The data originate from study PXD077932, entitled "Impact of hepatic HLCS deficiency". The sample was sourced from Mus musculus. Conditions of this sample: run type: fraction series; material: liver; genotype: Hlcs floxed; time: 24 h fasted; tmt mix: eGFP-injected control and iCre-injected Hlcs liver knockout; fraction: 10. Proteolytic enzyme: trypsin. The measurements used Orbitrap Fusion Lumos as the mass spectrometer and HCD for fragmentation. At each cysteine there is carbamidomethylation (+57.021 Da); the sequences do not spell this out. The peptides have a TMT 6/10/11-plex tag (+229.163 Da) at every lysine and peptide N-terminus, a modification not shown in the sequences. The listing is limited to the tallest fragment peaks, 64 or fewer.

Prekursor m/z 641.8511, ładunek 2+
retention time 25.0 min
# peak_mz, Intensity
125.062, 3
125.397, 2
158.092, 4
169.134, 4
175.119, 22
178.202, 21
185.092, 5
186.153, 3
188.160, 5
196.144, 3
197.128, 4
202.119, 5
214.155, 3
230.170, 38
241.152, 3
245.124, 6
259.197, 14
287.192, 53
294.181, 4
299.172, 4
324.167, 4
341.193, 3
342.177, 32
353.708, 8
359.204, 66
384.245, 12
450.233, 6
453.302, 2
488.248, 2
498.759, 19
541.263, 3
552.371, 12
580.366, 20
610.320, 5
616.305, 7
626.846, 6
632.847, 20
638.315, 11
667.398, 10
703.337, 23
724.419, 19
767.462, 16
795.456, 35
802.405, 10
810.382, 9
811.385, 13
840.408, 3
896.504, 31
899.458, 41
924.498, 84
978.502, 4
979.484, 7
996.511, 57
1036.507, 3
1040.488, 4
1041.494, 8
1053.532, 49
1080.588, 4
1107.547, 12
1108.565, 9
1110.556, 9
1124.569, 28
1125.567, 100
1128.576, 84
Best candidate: GPPVSGAEPSR (firm)
Chemical formula: C52[13C]4H92N15[15N]O18
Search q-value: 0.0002
Protein match: Serine/threonine-protein kinase A-Raf (Araf, P04627)
Neutral mass: 1281.688 Da
Residues whose order the peaks leave open: P9-S10
Labelled peaks:
m/z 158.092: y1-NH3
m/z 169.134: internal PV-CO
m/z 175.119: y1
m/z 185.092: internal PS
m/z 197.128: internal PV
m/z 230.170: intact tag
m/z 245.124: y2-NH3
m/z 259.197: a1
m/z 287.192: b1
m/z 294.181: internal PPV
m/z 341.193: y3-H2O
m/z 342.177: y3-NH3
m/z 359.204: y3
m/z 384.245: b2
m/z 450.233: y9^2+
m/z 453.302: a3
m/z 488.248: y4
m/z 498.759: y10^2+
m/z 541.263: internal PVSGAE
m/z 552.371: a4
m/z 580.366: b4
m/z 616.305: y6
m/z 632.847: precursor-H2O^2+
m/z 667.398: b5
m/z 703.337: y7
m/z 724.419: b6
m/z 767.462: a7
m/z 795.456: b7
m/z 802.405: y8
m/z 896.504: a8
m/z 899.458: y9
m/z 924.498: b8
m/z 978.502: y10-H2O
m/z 979.484: y10-NH3
m/z 996.511: y10